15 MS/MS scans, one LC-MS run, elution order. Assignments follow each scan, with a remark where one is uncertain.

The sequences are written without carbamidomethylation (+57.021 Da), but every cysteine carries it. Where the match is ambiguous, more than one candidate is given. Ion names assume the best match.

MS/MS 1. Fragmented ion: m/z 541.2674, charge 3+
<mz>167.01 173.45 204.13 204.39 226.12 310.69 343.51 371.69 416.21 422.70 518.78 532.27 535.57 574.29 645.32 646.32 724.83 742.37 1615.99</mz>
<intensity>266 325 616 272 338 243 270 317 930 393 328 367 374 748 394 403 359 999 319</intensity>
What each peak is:
m/z 204.13: y2
m/z 226.12: b2-H2O
m/z 371.69: y8++
m/z 416.21: y4
m/z 574.29: y6
m/z 645.32: y7
m/z 646.32: y7 iso1
m/z 742.37: y8
Possible sequences:
1. DKYKDTQPASAPDGK picked at isotope +1 0.90
PTMs: none
Elemental formula: C69H109N19O26
Cleavages seen: 5 of 14

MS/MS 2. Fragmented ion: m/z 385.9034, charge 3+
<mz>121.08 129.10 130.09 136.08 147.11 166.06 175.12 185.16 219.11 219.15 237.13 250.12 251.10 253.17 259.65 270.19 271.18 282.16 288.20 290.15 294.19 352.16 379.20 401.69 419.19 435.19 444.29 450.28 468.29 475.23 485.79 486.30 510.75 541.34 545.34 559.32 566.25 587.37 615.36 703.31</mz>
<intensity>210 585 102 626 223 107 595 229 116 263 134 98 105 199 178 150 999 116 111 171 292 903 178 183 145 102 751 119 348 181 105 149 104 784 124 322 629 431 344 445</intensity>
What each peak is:
m/z 175.12: y1
m/z 253.17: b2-NH3
m/z 270.19: b2
m/z 271.18: y5++
m/z 288.20: y2
m/z 444.29: y4
m/z 450.28: b4-H2O
m/z 468.29: b4
m/z 541.34: y5
m/z 587.37: a5
m/z 615.36: b5
Possible sequences:
1. LRPTFPGVIR 0.99
PTMs: none
Elemental formula: C54H90N16O12
Cleavages seen: 6 of 9

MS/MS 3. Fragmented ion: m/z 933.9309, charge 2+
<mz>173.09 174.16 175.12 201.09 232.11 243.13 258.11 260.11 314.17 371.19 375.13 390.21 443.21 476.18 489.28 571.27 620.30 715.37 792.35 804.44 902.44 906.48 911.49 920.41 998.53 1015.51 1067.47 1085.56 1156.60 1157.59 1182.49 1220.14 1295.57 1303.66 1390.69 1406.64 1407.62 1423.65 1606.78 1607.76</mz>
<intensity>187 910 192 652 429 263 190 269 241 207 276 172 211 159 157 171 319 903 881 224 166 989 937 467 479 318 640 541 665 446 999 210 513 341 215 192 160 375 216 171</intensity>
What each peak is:
m/z 175.12: y1
m/z 232.11: a2
m/z 260.11: b2
m/z 371.19: SSPV internal
m/z 375.13: b3
m/z 476.18: b4
m/z 489.28: y4
m/z 715.37: y6
m/z 911.49: y8
m/z 998.53: y9
m/z 1085.56: y10
m/z 1156.60: y11
m/z 1303.66: y12
m/z 1390.69: y13
m/z 1606.78: y15
Possible sequences:
1. CVDTSFASSPVPESNLR picked at isotope +1 0.99
PTMs: only the fixed ones
Elemental formula: C78H124N22O29S
Cleavages seen: 11 of 16

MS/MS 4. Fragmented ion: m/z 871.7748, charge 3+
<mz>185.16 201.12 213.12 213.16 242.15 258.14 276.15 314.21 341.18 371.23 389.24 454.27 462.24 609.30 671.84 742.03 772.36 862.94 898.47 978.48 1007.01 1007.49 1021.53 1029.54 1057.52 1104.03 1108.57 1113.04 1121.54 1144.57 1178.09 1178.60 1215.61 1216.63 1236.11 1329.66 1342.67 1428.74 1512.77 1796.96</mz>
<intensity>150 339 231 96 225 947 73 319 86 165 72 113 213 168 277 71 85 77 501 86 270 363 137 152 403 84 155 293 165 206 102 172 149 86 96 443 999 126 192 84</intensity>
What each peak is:
m/z 185.16: VL-CO internal
m/z 213.16: VL internal
m/z 242.15: LQ internal
m/z 258.14: b3
m/z 276.15: y2
m/z 341.18: PSVG internal
m/z 371.23: b4
m/z 389.24: y3
m/z 454.27: PSVGI internal
m/z 671.84: y12++
m/z 898.47: y17++
m/z 978.48: y18++
m/z 1007.01: y19++
m/z 1021.53: y9
m/z 1057.52: y20++
m/z 1104.03: b22-NH3++
m/z 1108.57: y10
m/z 1113.04: y21-NH3++
m/z 1121.54: y21++
m/z 1178.09: y22++
m/z 1342.67: y12
m/z 1512.77: y14
Possible sequences:
1. SAVLQTGCPSVGIPHSGYVNAQLEK picked at isotope +1 0.99
PTMs: only the fixed ones
Elemental formula: C113H182N32O37S
Cleavages seen: 12 of 24

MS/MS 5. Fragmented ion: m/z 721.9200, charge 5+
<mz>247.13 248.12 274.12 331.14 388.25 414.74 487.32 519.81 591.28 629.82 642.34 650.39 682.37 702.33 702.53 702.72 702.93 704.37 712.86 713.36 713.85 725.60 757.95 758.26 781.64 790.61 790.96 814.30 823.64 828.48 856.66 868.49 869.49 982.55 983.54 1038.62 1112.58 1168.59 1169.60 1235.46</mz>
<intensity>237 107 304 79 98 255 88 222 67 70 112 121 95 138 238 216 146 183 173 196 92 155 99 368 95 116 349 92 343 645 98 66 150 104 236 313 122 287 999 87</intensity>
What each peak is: nothing assigned
Possible sequences: unassigned

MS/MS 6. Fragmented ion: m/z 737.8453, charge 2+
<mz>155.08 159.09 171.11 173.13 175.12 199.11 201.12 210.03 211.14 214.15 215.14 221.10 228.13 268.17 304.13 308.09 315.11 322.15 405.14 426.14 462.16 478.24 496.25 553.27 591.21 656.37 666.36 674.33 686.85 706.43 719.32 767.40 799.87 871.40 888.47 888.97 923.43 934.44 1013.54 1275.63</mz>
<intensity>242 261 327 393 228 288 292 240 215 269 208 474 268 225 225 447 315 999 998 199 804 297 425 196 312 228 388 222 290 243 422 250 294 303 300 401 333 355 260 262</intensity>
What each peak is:
m/z 228.13: GGL internal
m/z 308.09: y2
m/z 315.11: GPC internal
m/z 405.14: y3
m/z 462.16: y4
m/z 496.25: b7-H2O
m/z 553.27: b8-H2O
m/z 591.21: y5
m/z 666.36: b9-H2O
m/z 767.40: b10-H2O
m/z 1013.54: b12
Possible sequences:
1. GAGTGGLGLTVEGPCE 0.90
PTMs: only the fixed ones
Elemental formula: C60H99N17O24S
Cleavages seen: 4 of 15

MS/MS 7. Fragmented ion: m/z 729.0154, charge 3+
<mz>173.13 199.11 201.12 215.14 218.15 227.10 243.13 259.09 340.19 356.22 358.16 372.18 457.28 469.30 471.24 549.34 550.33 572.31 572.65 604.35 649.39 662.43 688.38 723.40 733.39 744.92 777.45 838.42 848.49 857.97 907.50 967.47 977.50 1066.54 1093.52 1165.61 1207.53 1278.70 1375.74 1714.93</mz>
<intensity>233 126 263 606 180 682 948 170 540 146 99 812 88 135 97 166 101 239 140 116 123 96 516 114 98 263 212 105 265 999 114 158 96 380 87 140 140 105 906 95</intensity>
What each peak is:
m/z 201.12: y2-NH3
m/z 218.15: y2
m/z 457.28: b4
m/z 549.34: y5
m/z 604.35: b5
m/z 662.43: y6
m/z 733.39: b6
m/z 777.45: y7
m/z 848.49: y8
m/z 1207.53: b10
Possible sequences:
1. KTNLFEEDDDEADLFAIAK picked at isotope +1 0.90
PTMs: none
Elemental formula: C96H146N22O36
Cleavages seen: 9 of 18

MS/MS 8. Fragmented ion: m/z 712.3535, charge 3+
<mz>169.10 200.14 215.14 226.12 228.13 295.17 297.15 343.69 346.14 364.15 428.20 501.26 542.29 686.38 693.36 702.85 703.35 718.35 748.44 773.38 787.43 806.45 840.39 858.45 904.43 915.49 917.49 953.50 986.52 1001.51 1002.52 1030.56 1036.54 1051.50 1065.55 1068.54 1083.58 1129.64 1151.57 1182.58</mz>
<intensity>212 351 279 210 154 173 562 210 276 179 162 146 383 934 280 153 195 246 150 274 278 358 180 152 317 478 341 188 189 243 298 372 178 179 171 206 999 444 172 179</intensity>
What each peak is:
m/z 169.10: PA internal
m/z 215.14: IT internal
m/z 226.12: PAG internal
m/z 295.17: y5++
m/z 297.15: PAQ internal
m/z 343.69: y6++
m/z 346.14: b3-H2O
m/z 364.15: b3
m/z 428.20: PAQM internal
m/z 501.26: y4-NH3
m/z 542.29: y11++
m/z 686.38: y6
m/z 773.38: b7
m/z 787.43: y7
m/z 858.45: y8
m/z 904.43: b8
m/z 915.49: y9
m/z 986.52: y10
m/z 1051.50: b9
m/z 1065.55: y11-H2O
m/z 1083.58: y11
Possible sequences:
1. FSELPAQMFPAGATPAEITR picked at isotope +1 0.98
PTMs: none
Elemental formula: C96H148N24O29S
Cleavages seen: 10 of 19

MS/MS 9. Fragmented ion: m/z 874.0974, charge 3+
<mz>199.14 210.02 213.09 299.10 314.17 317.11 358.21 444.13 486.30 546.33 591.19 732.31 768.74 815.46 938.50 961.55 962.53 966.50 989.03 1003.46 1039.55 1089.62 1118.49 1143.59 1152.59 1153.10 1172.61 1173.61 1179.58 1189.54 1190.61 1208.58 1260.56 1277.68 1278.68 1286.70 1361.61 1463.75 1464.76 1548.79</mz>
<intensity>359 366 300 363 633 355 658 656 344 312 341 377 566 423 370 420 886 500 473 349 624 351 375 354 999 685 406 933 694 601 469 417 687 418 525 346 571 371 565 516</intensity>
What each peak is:
m/z 299.10: b4-H2O
m/z 317.11: b4
m/z 358.21: y4
m/z 486.30: y5
m/z 815.46: y8
m/z 938.50: y17++
m/z 962.53: y9
m/z 989.03: y18++
m/z 1039.55: y19++
m/z 1143.59: y21-H2O++
m/z 1152.59: y21++
m/z 1172.61: y11-H2O
m/z 1173.61: y11-NH3
m/z 1277.68: y12
m/z 1278.68: y12 iso1
m/z 1463.75: y13
m/z 1464.76: y13 iso1
Possible sequences:
1. GGSDPETTGIQ[+0.9840]IWSEVFTVEKPGGK 0.85
PTMs: deamidation on Q11
Elemental formula: C116H178N28O41
Cleavages seen: 10 of 24

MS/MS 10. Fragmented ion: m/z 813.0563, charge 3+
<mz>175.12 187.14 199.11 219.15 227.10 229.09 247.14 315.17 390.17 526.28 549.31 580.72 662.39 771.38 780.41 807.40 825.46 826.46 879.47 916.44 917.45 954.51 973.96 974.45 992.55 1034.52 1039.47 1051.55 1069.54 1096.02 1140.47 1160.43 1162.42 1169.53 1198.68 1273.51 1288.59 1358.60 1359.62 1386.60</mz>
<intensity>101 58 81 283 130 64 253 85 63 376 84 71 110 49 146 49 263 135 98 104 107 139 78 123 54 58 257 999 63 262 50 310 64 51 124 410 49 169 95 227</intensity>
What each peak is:
m/z 175.12: y1
m/z 199.11: PE-CO internal
m/z 219.15: a2
m/z 227.10: PE internal
m/z 247.14: b2
m/z 390.17: PEY internal
m/z 526.28: y8++
m/z 549.31: y4
m/z 662.39: y5
m/z 825.46: y6
m/z 916.44: y14++
m/z 954.51: y7
m/z 973.96: y15++
m/z 1034.52: y8-NH3
m/z 1039.47: y16++
m/z 1051.55: y8
m/z 1096.02: y17++
m/z 1160.43: b9
m/z 1169.53: y18++
m/z 1273.51: b10
m/z 1386.60: b11
Possible sequences:
1. VFIMDNCEELIPEYLNFIR plus a sodium ion in place of a proton (+21.982 Da), site not determined 0.90

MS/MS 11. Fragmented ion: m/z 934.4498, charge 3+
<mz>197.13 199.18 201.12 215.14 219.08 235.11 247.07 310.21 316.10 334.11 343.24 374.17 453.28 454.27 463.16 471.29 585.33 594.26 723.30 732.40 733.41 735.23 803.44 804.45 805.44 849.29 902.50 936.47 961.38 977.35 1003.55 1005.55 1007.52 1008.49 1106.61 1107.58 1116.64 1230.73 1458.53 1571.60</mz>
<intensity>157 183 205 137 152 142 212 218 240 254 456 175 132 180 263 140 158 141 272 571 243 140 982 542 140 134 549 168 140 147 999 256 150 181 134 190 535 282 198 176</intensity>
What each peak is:
m/z 197.13: PV internal
m/z 201.12: TV internal
m/z 215.14: IT internal
m/z 219.08: a2
m/z 235.11: SF internal
m/z 247.07: b2
m/z 316.10: b3-H2O
m/z 334.11: b3
m/z 343.24: y3
m/z 454.27: y4-NH3
m/z 463.16: b4-H2O
m/z 471.29: y4
m/z 585.33: y5
m/z 594.26: b5
m/z 723.30: b6
m/z 732.40: y6
m/z 803.44: y7
m/z 902.50: y8
m/z 1003.55: y9
m/z 1116.64: y10
Possible sequences:
1. DMSFLESDCDEQLLITVAFNQPVK picked at isotope +2 0.98
PTMs: only the fixed ones
Elemental formula: C122H191N29O42S2
Cleavages seen: 12 of 23

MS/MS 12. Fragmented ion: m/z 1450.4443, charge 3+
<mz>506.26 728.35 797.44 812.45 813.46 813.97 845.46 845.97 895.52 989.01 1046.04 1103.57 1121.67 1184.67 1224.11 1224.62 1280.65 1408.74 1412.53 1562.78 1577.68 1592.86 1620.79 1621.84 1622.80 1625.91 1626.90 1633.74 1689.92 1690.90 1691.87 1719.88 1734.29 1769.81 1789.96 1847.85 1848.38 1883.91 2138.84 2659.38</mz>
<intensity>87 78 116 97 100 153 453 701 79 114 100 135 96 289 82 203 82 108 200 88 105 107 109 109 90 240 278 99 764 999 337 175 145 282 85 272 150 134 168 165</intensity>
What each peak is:
m/z 506.26: PPPVD internal
m/z 813.46: y16-CH4SO++
m/z 845.46: y16++
m/z 845.97: y16++ iso1
m/z 989.01: b17++
m/z 1184.67: y11
m/z 1224.11: b21++
m/z 1280.65: b22++
m/z 1592.86: y15
m/z 1625.91: y16-CH4SO
m/z 1626.90: y16-CH4SO iso1
m/z 1689.92: y16
m/z 1719.88: b15
m/z 2659.38: b23
Possible sequences:
1. VFLSPDLEHQLQNVVQELDLEIVPPPVDPSM[+15.9949]PVILNIGK picked at isotope +1 0.55

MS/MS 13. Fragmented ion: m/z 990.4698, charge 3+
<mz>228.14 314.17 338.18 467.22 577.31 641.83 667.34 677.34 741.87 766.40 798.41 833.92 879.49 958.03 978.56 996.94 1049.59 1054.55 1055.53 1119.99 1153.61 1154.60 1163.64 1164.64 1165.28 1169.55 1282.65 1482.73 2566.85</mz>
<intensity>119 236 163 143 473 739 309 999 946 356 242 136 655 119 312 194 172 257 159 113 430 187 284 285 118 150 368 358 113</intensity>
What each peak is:
m/z 338.18: y2
m/z 467.22: y3
m/z 667.34: y5
m/z 766.40: y6
m/z 879.49: y7
m/z 978.56: y8
m/z 1049.59: y9
m/z 1163.64: y10
m/z 1164.64: y10 iso1
Possible sequences:
1. ISYYDELCTSMAEELNAVIVSIEYR picked at isotope +1 0.90
PTMs: only the fixed ones
Elemental formula: C130H202N30O45S2
Cleavages seen: 8 of 24

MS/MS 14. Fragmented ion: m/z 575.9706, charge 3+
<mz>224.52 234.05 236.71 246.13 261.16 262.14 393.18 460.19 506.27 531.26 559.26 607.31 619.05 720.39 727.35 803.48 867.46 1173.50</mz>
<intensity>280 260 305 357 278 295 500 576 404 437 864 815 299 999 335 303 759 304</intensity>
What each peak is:
m/z 246.13: a2
m/z 261.16: LF internal
m/z 262.14: y2
m/z 393.18: y3
m/z 460.19: b4
m/z 506.27: y4
m/z 531.26: a5
m/z 559.26: b5
m/z 607.31: y5
m/z 720.39: y6
m/z 727.35: b7-H2O
m/z 867.46: y7
Possible sequences:
1. CIADVVSLFITIMDK picked at isotope +1 0.99
PTMs: only the fixed ones
Elemental formula: C77H129N17O23S2
Cleavages seen: 8 of 14

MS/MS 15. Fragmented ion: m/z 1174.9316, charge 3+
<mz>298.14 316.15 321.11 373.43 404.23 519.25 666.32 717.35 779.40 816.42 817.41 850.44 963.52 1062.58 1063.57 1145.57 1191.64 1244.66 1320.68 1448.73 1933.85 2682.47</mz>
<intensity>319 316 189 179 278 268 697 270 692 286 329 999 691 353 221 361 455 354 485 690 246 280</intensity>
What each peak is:
m/z 298.14: b3-H2O
m/z 316.15: b3
m/z 404.23: y3
m/z 519.25: y4
m/z 666.32: y5
m/z 717.35: PQYSQL internal
m/z 779.40: y6
m/z 817.41: b7
m/z 850.44: y7
m/z 963.52: y8
m/z 1062.58: y9
m/z 1145.57: b10
m/z 1191.64: y10
m/z 1244.66: b11
m/z 1320.68: y11
m/z 1448.73: y12
Possible sequences:
1. VSEIPQYSQLVLNVCETLQEEVIALFDQTR picked at isotope +1 0.85
PTMs: only the fixed ones
Elemental formula: C155H249N39O52S
Cleavages seen: 14 of 29

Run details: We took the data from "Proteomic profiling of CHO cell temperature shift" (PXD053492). The sample was obtained from Cricetulus griseus. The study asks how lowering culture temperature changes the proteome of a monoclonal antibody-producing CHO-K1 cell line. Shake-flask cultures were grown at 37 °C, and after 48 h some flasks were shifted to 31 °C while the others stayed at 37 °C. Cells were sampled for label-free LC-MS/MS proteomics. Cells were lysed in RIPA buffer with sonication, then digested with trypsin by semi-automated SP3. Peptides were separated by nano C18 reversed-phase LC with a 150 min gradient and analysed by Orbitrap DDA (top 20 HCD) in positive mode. Recorded for this sample: strain: CHO-K1 (monoclonal antibody producing); material: cells; medium: SFM-II; treatment: temperature shift to 31 °C. The peptides come from proteins digested with trypsin. Spectra were acquired by HCD fragmentation; the instrument was Orbitrap Eclipse.